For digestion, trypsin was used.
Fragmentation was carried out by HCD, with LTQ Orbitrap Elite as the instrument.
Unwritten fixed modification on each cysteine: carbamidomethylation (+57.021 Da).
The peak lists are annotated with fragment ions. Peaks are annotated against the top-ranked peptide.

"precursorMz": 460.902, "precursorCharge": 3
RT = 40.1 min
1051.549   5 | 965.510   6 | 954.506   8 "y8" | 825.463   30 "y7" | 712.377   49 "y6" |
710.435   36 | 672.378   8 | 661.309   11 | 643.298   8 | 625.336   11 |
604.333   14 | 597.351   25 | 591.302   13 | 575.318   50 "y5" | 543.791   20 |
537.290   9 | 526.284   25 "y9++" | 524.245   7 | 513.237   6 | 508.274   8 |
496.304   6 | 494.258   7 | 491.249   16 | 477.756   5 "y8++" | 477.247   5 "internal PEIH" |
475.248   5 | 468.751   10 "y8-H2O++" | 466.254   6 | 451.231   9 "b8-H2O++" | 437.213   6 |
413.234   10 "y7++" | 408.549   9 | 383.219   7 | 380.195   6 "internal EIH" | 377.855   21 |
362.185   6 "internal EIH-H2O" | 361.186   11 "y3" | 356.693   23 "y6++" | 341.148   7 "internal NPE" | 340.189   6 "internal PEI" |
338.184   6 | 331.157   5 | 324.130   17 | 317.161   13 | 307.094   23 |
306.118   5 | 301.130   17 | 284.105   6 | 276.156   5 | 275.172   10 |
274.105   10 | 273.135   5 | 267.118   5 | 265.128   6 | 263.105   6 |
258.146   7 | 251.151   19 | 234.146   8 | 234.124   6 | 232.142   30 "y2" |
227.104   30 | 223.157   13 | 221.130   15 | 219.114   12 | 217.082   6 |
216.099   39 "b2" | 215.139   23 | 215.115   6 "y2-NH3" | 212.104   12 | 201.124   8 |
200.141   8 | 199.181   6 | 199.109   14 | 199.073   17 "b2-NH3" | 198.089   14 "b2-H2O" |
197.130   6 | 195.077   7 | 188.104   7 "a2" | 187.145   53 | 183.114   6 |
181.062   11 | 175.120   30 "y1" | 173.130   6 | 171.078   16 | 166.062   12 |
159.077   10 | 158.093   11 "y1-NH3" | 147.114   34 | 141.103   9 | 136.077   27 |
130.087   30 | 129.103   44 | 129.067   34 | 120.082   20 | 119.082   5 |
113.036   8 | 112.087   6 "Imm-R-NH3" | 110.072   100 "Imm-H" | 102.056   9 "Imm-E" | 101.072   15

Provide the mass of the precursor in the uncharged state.
The m/z less the proton mass (1.00728), all multiplied by 3, is 1379.684 Da.

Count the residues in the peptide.
12 residues in total.

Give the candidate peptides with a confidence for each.
1) TNNPEIHLTEGR - 99%
Further peaks fit a co-eluting peptide: DAHISHIISEGAK/3 at m/z 459.91, with 147.114 = y1, 275.172 = y3, 324.130 = b3, 491.249 = y5, 604.333 = y6, 661.309 = b6